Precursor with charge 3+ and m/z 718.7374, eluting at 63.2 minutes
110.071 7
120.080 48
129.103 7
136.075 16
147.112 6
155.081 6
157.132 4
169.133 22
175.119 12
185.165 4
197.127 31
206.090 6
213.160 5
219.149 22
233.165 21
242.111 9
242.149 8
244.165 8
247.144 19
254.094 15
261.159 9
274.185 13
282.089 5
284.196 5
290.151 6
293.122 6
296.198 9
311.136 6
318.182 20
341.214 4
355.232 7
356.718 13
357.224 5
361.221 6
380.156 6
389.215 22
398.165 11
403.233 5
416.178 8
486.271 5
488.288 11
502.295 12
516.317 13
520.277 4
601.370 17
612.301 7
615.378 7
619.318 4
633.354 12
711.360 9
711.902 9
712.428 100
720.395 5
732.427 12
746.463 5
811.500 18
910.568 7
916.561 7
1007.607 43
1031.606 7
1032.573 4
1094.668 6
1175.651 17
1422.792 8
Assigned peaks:
* 175.12 = y_1
* 274.19 = y_2
* 403.23 = y_3
* 516.32 = y_4
* 615.38 = y_5
* 712.43 = y_6
* 356.72 = y_6++
* 811.50 = y_7
* 910.57 = y_8
* 1007.61 = y_9
* 1094.67 = y_10
* 1422.79 = y_14
* 711.90 = y_14++
* 247.14 = b_2
* 318.18 = b_3
* 389.22 = b_4
* 488.29 = b_5
* 601.37 = b_6
* 219.15 = a_2
* 361.22 = a_4
* 155.08 = internal-PG
* 169.13 = internal-PV-CO
* 185.17 = internal-VL-CO
* 197.13 = internal-PV
* 213.16 = internal-VL
* 242.11 = internal-PGS
* 242.15 = internal-AAV
* 284.20 = internal-AVL
* 290.15 = internal-FAA
* 296.20 = internal-PVV
* 355.23 = internal-AAVL
* 416.18 = internal-PGSSS
* 120.08 = Imm-F
Assignment: VFAAVLMPGSSSPVVPVIEVR, 99%
Modifications: none | Precursor mass error: -0.7 ppm | Intensity explained: 68% | Order not shown by the fragments: V1-F2, P8-S11

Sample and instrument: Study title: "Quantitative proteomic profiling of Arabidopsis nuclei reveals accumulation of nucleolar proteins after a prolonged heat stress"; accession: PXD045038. The biological source of the sample is Arabidopsis thaliana. Percoll-gradient nuclei isolation from seedlings; nuclear proteins stacked in SDS-PAGE gel, in-gel trypsin digestion; nanoAcquity nanoLC coupled to Q Exactive Plus, data-dependent acquisition, label-free XIC quantification (Proline). Recorded for this sample: strain: Col-0; material: seedling nuclei; time: 15-day-old seedlings; medium: MS medium with 1% sucrose; extract: nuclear protein extract. Proteins were proteolysed with trypsin. Data acquired on Q Exactive Plus.